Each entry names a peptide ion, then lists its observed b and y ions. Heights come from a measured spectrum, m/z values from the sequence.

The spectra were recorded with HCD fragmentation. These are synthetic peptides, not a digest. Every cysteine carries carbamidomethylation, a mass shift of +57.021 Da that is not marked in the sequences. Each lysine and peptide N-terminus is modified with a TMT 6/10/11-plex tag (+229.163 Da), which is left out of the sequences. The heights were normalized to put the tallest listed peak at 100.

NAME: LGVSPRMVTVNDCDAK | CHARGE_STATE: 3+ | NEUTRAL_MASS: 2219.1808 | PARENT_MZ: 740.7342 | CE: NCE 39
• 343.25 / 28.3 "b1"
• 376.28 / 61.7 "y1"
• 400.28 / 18.3 "b2"
• 420.27 / 18.3 "b6++"
• 447.31 / 100.0 "y2"
• 485.79 / 5.0 "b7++"
• 499.34 / 28.3 "b3"
• 535.32 / 1.7 "b8++"
• 562.34 / 18.3 "y3"
• 585.85 / 8.3 "b9++"
• 586.38 / 36.7 "b4"
• 635.38 / 3.3 "b10++"
• 692.40 / 11.7 "b11++"
• 722.37 / 40.0 "y4"
• 749.92 / 40.0 "b12++"
• 817.91 / 5.0 "y12++"
• 829.93 / 3.3 "b13++"
• 837.40 / 11.7 "y5"
• 861.43 / 5.0 "y13++"
• 887.44 / 28.3 "b14++"
• 910.96 / 1.7 "y14++"
• 922.96 / 5.0 "b15++"
• 939.47 / 13.3 "y15++"
• 951.44 / 16.7 "y6"
• 1050.51 / 6.7 "y7"
• 1151.56 / 6.7 "y8"
• 1250.62 / 3.3 "y9"

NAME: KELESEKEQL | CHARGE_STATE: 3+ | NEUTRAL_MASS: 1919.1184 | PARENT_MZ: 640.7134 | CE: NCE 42
• 132.10 / 6.0 "y1"
• 260.16 / 4.0 "y2"
• 294.22 / 24.0 "b1++"
• 358.74 / 100.0 "b2++"
• 415.28 / 33.0 "b3++"
• 479.80 / 63.0 "b4++"
• 523.32 / 21.0 "b5++"
• 587.43 / 15.0 "b1"
• 587.84 / 29.0 "b6++"
• 667.36 / 3.0 "y9++"
• 716.47 / 16.0 "b2"
• 746.46 / 27.0 "y4"
• 766.47 / 9.0 "b7++"
• 829.55 / 7.0 "b3"
• 830.99 / 9.0 "b8++"
• 875.50 / 15.0 "y5"
• 958.60 / 18.0 "b4"
• 962.54 / 32.0 "y6"
• 1045.63 / 8.0 "b5"
• 1091.58 / 18.0 "y7"
• 1174.67 / 13.0 "b6"
• 1204.66 / 9.0 "y8"
• 1333.70 / 7.0 "y9"

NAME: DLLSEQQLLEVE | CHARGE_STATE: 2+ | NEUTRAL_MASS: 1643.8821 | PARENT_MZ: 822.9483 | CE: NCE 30
• 148.06 / 66.7 "y1"
• 247.13 / 100.0 "y2"
• 345.20 / 50.0 "b1"
• 571.37 / 100.0 "b3"
• 658.40 / 66.7 "b4"
• 787.44 / 83.4 "b5"
• 915.50 / 66.7 "b6"
• 1043.56 / 100.0 "b7"
• 1156.64 / 66.7 "b8"
• 1398.77 / 16.7 "b10"

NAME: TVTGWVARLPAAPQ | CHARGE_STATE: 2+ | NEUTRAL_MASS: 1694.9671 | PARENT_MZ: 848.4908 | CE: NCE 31
• 147.08 / 9.0 "y1"
• 244.13 / 100.0 "y2"
• 315.17 / 11.0 "y3"
• 331.22 / 35.0 "b1"
• 430.29 / 27.0 "b2"
• 483.26 / 12.0 "y5"
• 531.33 / 15.0 "b3"
• 550.82 / 17.0 "b8++"
• 588.36 / 8.0 "b4"
• 596.34 / 4.0 "y6"
• 607.37 / 9.0 "b9++"
• 655.89 / 3.0 "b10++"
• 691.41 / 14.0 "b11++"
• 726.93 / 36.0 "b12++"
• 752.44 / 3.0 "y7"
• 774.43 / 8.0 "b5"
• 775.46 / 8.0 "b13++"
• 823.48 / 6.0 "y8"
• 873.50 / 6.0 "b6"
• 922.55 / 5.0 "y9"
• 944.54 / 2.0 "b7"
• 1100.64 / 2.0 "b8"
• 1108.63 / 3.0 "y10"
• 1165.65 / 7.0 "y11"
• 1213.73 / 2.0 "b9"
• 1266.70 / 7.0 "y12"
• 1365.76 / 2.0 "y13"
• 1452.85 / 1.0 "b12"

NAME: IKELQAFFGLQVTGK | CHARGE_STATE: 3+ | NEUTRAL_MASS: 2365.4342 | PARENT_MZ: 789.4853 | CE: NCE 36
• 267.68 / 4.0 "y3++"
• 343.25 / 5.0 "b1"
• 350.76 / 3.0 "b2++"
• 376.28 / 14.0 "y1"
• 381.24 / 1.0 "y5++"
• 415.28 / 20.0 "b3++"
• 433.30 / 46.0 "y2"
• 471.82 / 17.0 "b4++"
• 534.34 / 100.0 "y3"
• 535.85 / 66.0 "b5++"
• 571.37 / 99.0 "b6++"
• 633.41 / 63.0 "y4"
• 644.91 / 90.0 "b7++"
• 700.51 / 3.0 "b2"
• 718.44 / 44.0 "b8++"
• 746.95 / 99.0 "b9++"
• 761.47 / 39.0 "y5"
• 803.49 / 30.0 "b10++"
• 829.55 / 6.0 "b3"
• 867.52 / 30.0 "b11++"
• 874.56 / 11.0 "y6"
• 917.06 / 5.0 "b12++"
• 931.58 / 34.0 "y7"
• 942.64 / 6.0 "b4"
• 967.58 / 1.0 "b13++"
• 1012.60 / 3.0 "y14++"
• 1070.70 / 12.0 "b5"
• 1078.65 / 18.0 "y8"
• 1141.73 / 13.0 "b6"
• 1225.71 / 6.0 "y9"
• 1288.80 / 11.0 "b7"
• 1296.75 / 4.0 "y10"
• 1424.81 / 2.0 "y11"
• 1435.87 / 4.0 "b8"
• 1492.89 / 6.0 "b9"
• 1605.98 / 3.0 "b10"

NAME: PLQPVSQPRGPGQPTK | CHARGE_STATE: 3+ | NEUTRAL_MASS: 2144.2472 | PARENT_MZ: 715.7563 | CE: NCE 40
• 287.69 / 3.0 "y3++"
• 327.22 / 5.0 "b1"
• 376.28 / 31.0 "y1"
• 440.31 / 58.0 "b2"
• 457.27 / 1.0 "y7++"
• 477.32 / 9.0 "y2"
• 535.32 / 1.0 "y8++"
• 568.37 / 100.0 "b3"
• 574.38 / 78.0 "y3"
• 583.85 / 13.0 "y9++"
• 616.87 / 9.0 "b9++"
• 645.38 / 3.0 "b10++"
• 647.88 / 3.0 "y10++"
• 691.39 / 8.0 "y11++"
• 702.43 / 3.0 "y4"
• 722.42 / 3.0 "b12++"
• 740.93 / 4.0 "y12++"
• 759.46 / 7.0 "y5"
• 764.49 / 15.0 "b5"
• 786.45 / 6.0 "b13++"
• 789.45 / 74.0 "y13++"
• 851.52 / 13.0 "b6"
• 853.48 / 17.0 "y14++"
• 856.51 / 15.0 "y6"
• 885.50 / 2.0 "b15++"
• 910.02 / 7.0 "y15++"
• 913.53 / 25.0 "y7"
• 979.58 / 17.0 "b7"
• 1069.63 / 1.0 "y8"
• 1076.63 / 2.0 "b8"
• 1166.68 / 11.0 "y9"
• 1294.74 / 2.0 "y10"
• 1381.77 / 7.0 "y11"
• 1480.84 / 3.0 "y12"
• 1571.89 / 1.0 "b13"
• 1577.90 / 27.0 "y13"
• 1705.95 / 1.0 "y14"
• 1819.04 / 2.0 "y15"

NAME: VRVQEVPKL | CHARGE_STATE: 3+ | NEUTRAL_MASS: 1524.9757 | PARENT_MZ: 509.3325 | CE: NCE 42
• 132.10 / 2.0 "y1"
• 243.17 / 14.0 "b2++"
• 292.71 / 2.0 "b3++"
• 293.71 / 8.0 "y3++"
• 329.24 / 8.0 "b1"
• 343.24 / 3.0 "y4++"
• 356.74 / 11.0 "b4++"
• 407.77 / 31.0 "y5++"
• 421.26 / 58.0 "b5++"
• 470.79 / 18.0 "b6++"
• 485.34 / 4.0 "b2"
• 489.36 / 24.0 "y2"
• 519.32 / 10.0 "b7++"
• 584.41 / 11.0 "b3"
• 586.41 / 100.0 "y3"
• 599.38 / 1.0 "y8++"
• 712.47 / 4.0 "b4"
• 814.52 / 9.0 "y5"
• 841.51 / 37.0 "b5"
• 940.58 / 15.0 "b6"
• 942.58 / 3.0 "y6"
• 1037.63 / 1.0 "b7"
• 1041.65 / 2.0 "y7"

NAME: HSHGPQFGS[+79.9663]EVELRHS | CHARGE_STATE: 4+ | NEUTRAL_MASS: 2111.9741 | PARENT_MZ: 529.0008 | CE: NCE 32
• 106.05 / 10.0 "y1"
• 243.11 / 9.0 "y2"
• 256.65 / 34.0 "y4++"
• 296.16 / 23.0 "b3++"
• 321.17 / 22.0 "y5++"
• 324.67 / 44.0 "b4++"
• 367.23 / 20.0 "b1"
• 370.71 / 37.0 "y6++"
• 373.20 / 6.0 "b5++"
• 399.21 / 23.0 "y3"
• 437.23 / 47.0 "b6++"
• 454.26 / 20.0 "b2"
• 489.22 / 8.0 "y12+++"
• 510.76 / 33.0 "b7++"
• 512.29 / 76.0 "y4"
• 539.28 / 23.0 "b8++"
• 591.32 / 65.0 "b3"
• 620.77 / 6.0 "y10++"
• 641.34 / 100.0 "y5"
• 648.34 / 18.0 "b4"
• 733.33 / 11.0 "y12++"
• 740.40 / 16.0 "y6"

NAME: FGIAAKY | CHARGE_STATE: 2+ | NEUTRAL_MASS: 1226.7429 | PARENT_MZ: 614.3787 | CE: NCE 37
• 377.24 / 49.0 "b1"
• 434.26 / 65.0 "b2"
• 523.84 / 41.0 "b6++"
• 539.34 / 51.0 "y2"
• 547.34 / 73.0 "b3"
• 610.38 / 63.0 "y3"
• 618.38 / 78.0 "b4"
• 681.41 / 90.0 "y4"
• 689.42 / 43.0 "b5"
• 794.50 / 21.0 "y5"
• 851.52 / 100.0 "y6"

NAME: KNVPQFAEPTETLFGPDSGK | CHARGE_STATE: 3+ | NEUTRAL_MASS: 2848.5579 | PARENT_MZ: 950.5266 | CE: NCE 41
• 294.22 / 3.0 "b1++"
• 351.24 / 21.0 "b2++"
• 366.71 / 5.0 "y5++"
• 376.28 / 19.0 "y1"
• 395.22 / 1.0 "y6++"
• 400.77 / 55.0 "b3++"
• 433.30 / 28.0 "y2"
• 449.30 / 8.0 "b4++"
• 513.33 / 100.0 "b5++"
• 520.33 / 71.0 "y3"
• 586.86 / 58.0 "b6++"
• 587.43 / 15.0 "b1"
• 622.38 / 46.0 "b7++"
• 635.36 / 14.0 "y4"
• 686.90 / 47.0 "b8++"
• 701.47 / 52.0 "b2"
• 732.41 / 32.0 "y5"
• 735.43 / 4.0 "b9++"
• 785.95 / 3.0 "b10++"
• 789.43 / 57.0 "y6"
• 800.54 / 42.0 "b3"
• 850.47 / 2.0 "b11++"
• 897.59 / 1.0 "b4"
• 936.50 / 27.0 "y7"
• 1025.65 / 11.0 "b5"
• 1049.58 / 5.0 "y8"
• 1150.63 / 3.0 "y9"
• 1172.72 / 7.0 "b6"
• 1243.76 / 7.0 "b7"
• 1279.67 / 1.0 "y10"
• 1372.80 / 9.0 "b8"
• 1477.77 / 1.0 "y12"

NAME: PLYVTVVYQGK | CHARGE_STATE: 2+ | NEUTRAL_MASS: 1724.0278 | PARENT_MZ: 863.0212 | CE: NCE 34
• 327.22 / 4.5 "b1"
• 376.28 / 40.9 "y1"
• 433.30 / 59.1 "y2"
• 440.31 / 81.8 "b2"
• 561.36 / 36.4 "y3"
• 603.37 / 100.0 "b3"
• 702.44 / 63.6 "b4"
• 724.42 / 68.2 "y4"
• 803.49 / 45.5 "b5"
• 902.55 / 45.5 "b6"
• 922.56 / 22.7 "y6"
• 1001.62 / 45.5 "b7"
• 1023.60 / 45.5 "y7"
• 1122.67 / 22.7 "y8"
• 1164.69 / 9.1 "b8"
• 1285.74 / 18.2 "y9"
• 1292.75 / 4.5 "b9"

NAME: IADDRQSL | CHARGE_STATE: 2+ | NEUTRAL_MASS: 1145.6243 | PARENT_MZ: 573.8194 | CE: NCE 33
• 219.13 / 10.0 "y2"
• 343.25 / 20.0 "b1"
• 400.73 / 30.0 "b5++"
• 464.76 / 10.0 "b6++"
• 503.29 / 40.0 "y4"
• 508.27 / 10.0 "b7++"
• 529.32 / 100.0 "b3"
• 618.32 / 90.0 "y5"
• 644.35 / 30.0 "b4"
• 804.38 / 10.0 "y7"

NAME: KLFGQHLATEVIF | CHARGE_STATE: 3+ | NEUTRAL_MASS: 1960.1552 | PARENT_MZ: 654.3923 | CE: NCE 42
• 166.09 / 7.0 "y1"
• 279.17 / 3.0 "y2"
• 294.22 / 3.0 "b1++"
• 350.76 / 4.0 "b2++"
• 424.29 / 4.0 "b3++"
• 452.80 / 9.0 "b4++"
• 516.83 / 100.0 "b5++"
• 585.36 / 75.0 "b6++"
• 587.43 / 4.0 "b1"
• 641.91 / 16.0 "b7++"
• 677.42 / 8.0 "b8++"
• 700.51 / 2.0 "b2"
• 727.95 / 1.0 "b9++"
• 792.47 / 2.0 "b10++"
• 847.58 / 2.0 "b3"
• 904.60 / 2.0 "b4"
• 1032.66 / 11.0 "b5"

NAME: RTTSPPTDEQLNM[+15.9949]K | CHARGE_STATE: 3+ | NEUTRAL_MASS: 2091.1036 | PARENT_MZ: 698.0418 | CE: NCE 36
• 262.16 / 1.0 "y2++"
• 294.69 / 2.0 "b3++"
• 319.18 / 4.0 "y3++"
• 338.20 / 5.0 "b4++"
• 375.72 / 1.0 "y4++"
• 376.28 / 23.0 "y1"
• 386.27 / 3.0 "b1"
• 386.73 / 5.0 "b5++"
• 435.26 / 9.0 "b6++"
• 485.78 / 7.0 "b7++"
• 523.31 / 11.0 "y2"
• 543.29 / 100.0 "b8++"
• 588.37 / 2.0 "b3"
• 607.81 / 39.0 "b9++"
• 637.35 / 25.0 "y3"
• 671.84 / 68.0 "b10++"
• 675.40 / 12.0 "b4"
• 709.36 / 4.0 "y10++"
• 728.39 / 17.0 "b11++"
• 750.44 / 12.0 "y4"
• 785.41 / 12.0 "b12++"
• 858.92 / 1.0 "b13++"
• 878.50 / 3.0 "y5"
• 970.55 / 3.0 "b7"
• 1007.54 / 5.0 "y6"
• 1085.58 / 18.0 "b8"
• 1122.57 / 2.0 "y7"
• 1214.62 / 12.0 "b9"
• 1223.61 / 1.0 "y8"
• 1320.67 / 1.0 "y9"
• 1342.68 / 7.0 "b10"
• 1455.76 / 1.0 "b11"